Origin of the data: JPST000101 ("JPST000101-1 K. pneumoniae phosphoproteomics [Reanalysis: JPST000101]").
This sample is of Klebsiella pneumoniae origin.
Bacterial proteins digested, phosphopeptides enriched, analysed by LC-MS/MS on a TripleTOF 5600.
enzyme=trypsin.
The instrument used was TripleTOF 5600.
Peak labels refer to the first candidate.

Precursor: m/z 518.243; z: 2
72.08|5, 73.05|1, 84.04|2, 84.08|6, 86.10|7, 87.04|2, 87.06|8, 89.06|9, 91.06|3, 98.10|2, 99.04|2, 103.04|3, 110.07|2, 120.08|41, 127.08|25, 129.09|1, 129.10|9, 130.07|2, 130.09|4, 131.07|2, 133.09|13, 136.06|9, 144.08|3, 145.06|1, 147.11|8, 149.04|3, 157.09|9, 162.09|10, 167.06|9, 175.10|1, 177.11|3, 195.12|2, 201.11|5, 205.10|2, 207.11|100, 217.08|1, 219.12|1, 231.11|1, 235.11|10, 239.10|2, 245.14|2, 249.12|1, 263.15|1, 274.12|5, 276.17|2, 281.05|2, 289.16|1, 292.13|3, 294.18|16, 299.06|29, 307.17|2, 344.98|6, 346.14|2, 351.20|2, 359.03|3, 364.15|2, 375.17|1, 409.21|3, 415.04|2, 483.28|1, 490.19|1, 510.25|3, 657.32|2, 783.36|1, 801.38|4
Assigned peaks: 147.11 y1; 294.18 y2; 409.21 y3; 510.25 y4; 657.32 y5; 801.38 y7; 235.11 b2; 292.13 b3; 129.10 y1-H2O; 130.09 y1-NH3; 276.17 y2-H2O; 783.36 y7-H2O; 274.12 b3-H2O; 207.11 a2; 145.06 GS internal; 205.10 FG internal; 217.08 TD internal; 231.11 FT-H2O internal; 249.12 FT internal; 346.14 FTD-H2O internal; 364.15 FTD internal; 84.08 imm K-NH3; 120.08 imm F
Peptide call: SFGSFTDFK
Estimated confidence: 99%
Modifications: none
Theoretical neutral mass: 1034.4709 Da
Explained intensity: 53%
Backbone bonds with an ion: 7 of 8
Species: Klebsiella pneumoniae
Measured neutral mass: 1034.471 Da
Residues the ladder does not order: S1-F2